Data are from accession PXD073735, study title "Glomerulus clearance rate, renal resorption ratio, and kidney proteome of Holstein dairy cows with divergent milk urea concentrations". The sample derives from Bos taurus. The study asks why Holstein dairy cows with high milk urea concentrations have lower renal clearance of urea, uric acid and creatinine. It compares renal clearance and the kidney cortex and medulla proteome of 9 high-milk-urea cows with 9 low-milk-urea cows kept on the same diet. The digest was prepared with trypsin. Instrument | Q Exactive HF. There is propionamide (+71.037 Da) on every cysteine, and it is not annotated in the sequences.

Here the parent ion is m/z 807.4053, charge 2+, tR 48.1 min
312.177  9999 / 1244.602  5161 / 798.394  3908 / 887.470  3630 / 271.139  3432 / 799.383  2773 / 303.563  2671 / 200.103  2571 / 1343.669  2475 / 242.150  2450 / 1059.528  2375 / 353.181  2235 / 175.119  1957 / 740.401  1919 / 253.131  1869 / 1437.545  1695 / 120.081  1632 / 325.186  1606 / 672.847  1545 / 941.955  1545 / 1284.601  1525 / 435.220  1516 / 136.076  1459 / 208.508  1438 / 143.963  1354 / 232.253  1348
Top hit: QAAVGQGDFSLLDHR
Match confidence: almost certain
Runners-up: none close
Backbone bonds with an ion: 8 of 14
Taxon: Bos taurus
Precursor neutral mass: 1612.796 Da
Peak annotations:
- y1, 175.12
- y2, 312.18
- y6, 740.40
- y7, 887.47
- y9, 1059.53
- y11, 1244.60
- y12, 1343.67
- b2, 200.10
- b3, 271.14
- b3-H2O, 253.13
- b4-NH3, 353.18
- precursor-H2O 2+, 798.39
- internal AAV, 242.15
- Imm-F, 120.08